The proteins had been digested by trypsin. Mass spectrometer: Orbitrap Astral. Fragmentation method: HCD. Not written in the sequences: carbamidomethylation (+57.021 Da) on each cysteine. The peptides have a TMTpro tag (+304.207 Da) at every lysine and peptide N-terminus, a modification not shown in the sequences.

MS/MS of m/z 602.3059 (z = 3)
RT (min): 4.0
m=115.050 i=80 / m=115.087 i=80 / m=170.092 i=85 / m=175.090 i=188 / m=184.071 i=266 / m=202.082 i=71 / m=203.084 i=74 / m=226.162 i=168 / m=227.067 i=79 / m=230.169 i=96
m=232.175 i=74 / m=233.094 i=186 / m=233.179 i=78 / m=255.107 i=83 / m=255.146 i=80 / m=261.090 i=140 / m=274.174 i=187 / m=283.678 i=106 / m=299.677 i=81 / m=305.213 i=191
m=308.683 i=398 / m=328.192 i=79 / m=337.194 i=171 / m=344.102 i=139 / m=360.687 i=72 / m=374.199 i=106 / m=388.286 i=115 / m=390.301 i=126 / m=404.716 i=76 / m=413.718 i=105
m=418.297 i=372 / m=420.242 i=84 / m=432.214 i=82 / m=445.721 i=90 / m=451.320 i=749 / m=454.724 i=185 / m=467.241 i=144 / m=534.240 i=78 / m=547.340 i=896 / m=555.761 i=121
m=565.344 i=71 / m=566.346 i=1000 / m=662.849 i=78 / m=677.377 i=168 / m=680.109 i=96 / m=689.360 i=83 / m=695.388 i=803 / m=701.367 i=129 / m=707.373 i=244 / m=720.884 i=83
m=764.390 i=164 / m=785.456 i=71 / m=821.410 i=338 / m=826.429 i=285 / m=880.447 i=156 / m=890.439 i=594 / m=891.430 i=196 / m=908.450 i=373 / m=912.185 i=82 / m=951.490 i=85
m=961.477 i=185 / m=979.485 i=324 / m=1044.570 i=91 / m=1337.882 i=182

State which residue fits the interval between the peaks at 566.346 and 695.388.
Difference 129.042, in line with glutamate (E) (residue mass 129.043).

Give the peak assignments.
int(GG): 115.050
int(AM-CO): 175.090
int(GGS-H2O): 184.071
int(GGS): 202.082
int(AM): 203.084
y1++: 226.162
int(ME-CO): 233.094
int(ME): 261.090
y2++: 283.678
intact tag: 305.213
a1: 390.301
y4-H2O++: 404.716
y4++: 413.718
b1: 418.297
y1: 451.320
b2: 547.340
y2: 566.346
y3-H2O: 677.377
b3-H2O: 689.360
y3: 695.388
b3: 707.373
b4: 764.390
b5: 821.410
y4: 826.429
y5-NH3: 880.447
b6-H2O: 890.439
b6: 908.450
a7: 951.490
b7-H2O: 961.477
b7: 979.485

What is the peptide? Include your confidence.
LECGGSAMEDK
Confidence in the match: high
Runners-up: n/a

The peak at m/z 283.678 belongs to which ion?
Peak at m/z 283.678, assigned y2++: the last 2 residues (DK), charge 2+.

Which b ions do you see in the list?
b1, b2, b3, b4, b5, b6 and b7.

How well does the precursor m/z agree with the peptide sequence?
Referenced to the computed m/z of 602.3070, the error is -1.9 ppm.